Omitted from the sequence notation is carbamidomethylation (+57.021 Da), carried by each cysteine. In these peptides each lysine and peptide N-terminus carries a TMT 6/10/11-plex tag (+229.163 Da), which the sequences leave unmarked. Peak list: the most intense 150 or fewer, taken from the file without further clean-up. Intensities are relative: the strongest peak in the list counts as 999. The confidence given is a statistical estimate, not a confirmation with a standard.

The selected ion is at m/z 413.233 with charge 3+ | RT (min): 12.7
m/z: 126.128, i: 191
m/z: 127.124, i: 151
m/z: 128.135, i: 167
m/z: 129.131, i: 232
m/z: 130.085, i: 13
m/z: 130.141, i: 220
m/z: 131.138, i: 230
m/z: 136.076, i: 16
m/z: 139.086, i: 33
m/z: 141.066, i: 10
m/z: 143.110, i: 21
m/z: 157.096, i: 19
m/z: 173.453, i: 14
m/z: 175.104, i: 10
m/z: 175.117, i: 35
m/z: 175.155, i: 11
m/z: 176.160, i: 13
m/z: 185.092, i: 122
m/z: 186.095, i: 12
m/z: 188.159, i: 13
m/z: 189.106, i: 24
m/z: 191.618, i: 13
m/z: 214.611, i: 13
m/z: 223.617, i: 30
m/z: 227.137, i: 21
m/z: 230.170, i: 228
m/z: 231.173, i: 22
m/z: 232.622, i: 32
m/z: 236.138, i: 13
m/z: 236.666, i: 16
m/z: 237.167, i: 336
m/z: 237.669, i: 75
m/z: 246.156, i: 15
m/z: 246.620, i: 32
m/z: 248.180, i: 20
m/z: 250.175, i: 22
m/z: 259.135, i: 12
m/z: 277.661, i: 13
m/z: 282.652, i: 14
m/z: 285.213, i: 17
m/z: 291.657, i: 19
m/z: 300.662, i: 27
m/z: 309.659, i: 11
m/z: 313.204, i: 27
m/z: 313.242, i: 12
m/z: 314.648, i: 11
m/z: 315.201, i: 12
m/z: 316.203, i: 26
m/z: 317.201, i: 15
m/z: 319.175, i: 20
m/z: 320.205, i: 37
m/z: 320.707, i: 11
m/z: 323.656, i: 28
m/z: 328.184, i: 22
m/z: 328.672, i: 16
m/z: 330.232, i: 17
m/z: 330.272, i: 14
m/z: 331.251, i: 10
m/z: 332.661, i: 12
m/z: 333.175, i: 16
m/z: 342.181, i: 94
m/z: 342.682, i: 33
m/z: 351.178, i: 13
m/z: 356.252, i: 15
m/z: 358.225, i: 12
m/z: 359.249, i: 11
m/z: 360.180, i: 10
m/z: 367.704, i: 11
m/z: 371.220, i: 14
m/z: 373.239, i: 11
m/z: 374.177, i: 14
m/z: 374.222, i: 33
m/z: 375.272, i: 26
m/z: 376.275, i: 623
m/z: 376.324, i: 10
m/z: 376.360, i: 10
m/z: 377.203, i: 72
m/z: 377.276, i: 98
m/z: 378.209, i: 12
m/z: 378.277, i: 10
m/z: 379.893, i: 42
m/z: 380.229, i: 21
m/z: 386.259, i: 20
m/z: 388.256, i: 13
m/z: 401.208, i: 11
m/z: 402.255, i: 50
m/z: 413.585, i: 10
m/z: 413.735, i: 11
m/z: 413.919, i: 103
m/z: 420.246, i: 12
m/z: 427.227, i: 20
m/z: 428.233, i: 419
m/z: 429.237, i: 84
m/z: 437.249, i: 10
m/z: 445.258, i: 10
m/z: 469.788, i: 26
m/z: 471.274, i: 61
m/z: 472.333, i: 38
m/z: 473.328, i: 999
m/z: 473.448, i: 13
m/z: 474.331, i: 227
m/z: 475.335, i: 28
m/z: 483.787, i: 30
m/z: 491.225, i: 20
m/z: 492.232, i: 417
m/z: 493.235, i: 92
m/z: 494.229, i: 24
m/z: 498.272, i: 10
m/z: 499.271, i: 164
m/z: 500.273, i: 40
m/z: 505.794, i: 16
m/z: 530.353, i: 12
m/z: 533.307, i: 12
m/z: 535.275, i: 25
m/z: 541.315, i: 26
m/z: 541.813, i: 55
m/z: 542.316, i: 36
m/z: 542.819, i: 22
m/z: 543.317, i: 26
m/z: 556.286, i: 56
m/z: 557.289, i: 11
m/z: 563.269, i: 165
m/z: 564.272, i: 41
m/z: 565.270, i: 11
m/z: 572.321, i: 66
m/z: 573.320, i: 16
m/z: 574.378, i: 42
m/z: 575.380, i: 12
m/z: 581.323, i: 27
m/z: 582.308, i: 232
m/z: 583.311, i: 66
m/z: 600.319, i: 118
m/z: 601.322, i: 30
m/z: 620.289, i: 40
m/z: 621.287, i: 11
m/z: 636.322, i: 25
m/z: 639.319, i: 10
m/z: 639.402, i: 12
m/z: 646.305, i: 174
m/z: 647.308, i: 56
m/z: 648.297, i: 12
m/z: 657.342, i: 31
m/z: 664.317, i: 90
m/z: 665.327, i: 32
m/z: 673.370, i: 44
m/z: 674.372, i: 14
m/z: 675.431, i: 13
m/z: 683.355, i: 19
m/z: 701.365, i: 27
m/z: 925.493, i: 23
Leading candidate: M[+15.9949]DATTPK, probability 0.99
Modified residues: oxidation on M1; Elemental formula: C47[13C]8H94N10[15N]2O17S; Calculated mass: 1236.6790 Da; Intensity explained: 67%; Bond coverage: 6 of 6; Measured neutral mass: 1236.677 Da
Assignments: reporter at 126.128, reporter at 127.124, reporter at 128.135, reporter at 129.131, reporter at 130.141, reporter at 131.138, intact tag at 230.170, intact tag+i at 231.173, y2^2 at 237.167, y2^2+i at 237.669, y1-17 at 359.249, y1 at 376.275, b1 at 377.203, b1+i at 378.209, b2-64 at 428.233, b2-64+i at 429.237, y2 at 473.328, y2+i at 474.331, y2+2i at 475.335, b2 at 492.232, b2+i at 493.235, b3-64 at 499.271, b3-64+i at 500.273, a3 at 535.275, b3 at 563.269, b3+i at 564.272, y3 at 574.378, y3+i at 575.380, b4-64 at 600.319, b4-64+i at 601.322, a4 at 636.322, b4-18 at 646.305, b4-18+i at 647.308, b4 at 664.317, b4+i at 665.327, b5-64 at 701.365

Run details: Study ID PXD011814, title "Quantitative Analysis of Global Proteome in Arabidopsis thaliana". The sample comes from Arabidopsis thaliana. Sample details: material: seedling. Protease for the digest: trypsin. Mass spectrometer: Q Exactive. Fragmentation method: HCD.